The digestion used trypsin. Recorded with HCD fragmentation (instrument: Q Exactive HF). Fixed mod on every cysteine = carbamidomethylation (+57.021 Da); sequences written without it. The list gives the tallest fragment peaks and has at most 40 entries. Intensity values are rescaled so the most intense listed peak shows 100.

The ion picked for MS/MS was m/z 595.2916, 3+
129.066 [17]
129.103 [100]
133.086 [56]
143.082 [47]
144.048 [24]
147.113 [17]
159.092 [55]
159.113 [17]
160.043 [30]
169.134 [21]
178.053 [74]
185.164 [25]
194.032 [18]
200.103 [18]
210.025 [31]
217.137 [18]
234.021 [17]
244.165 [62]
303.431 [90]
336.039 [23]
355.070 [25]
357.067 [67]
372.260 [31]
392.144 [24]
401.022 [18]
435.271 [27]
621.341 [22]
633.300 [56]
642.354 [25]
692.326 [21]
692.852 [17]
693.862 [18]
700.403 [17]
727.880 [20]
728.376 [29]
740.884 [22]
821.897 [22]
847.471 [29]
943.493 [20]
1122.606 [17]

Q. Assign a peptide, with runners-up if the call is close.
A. AAGAEFDFQFNVDKPK, 99%

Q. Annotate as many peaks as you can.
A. {"y1-18": 129.103, "b2": 143.082, "y1": 147.113, "b3": 200.103, "y2": 244.165, "y3": 372.260, "y11^2+": 692.852, "y6": 700.403, "y7": 847.471, "y9": 1122.606}

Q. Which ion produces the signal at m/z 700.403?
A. The signal at m/z 700.403 corresponds to y6, namely the last 6 residues (NVDKPK), charge 1+.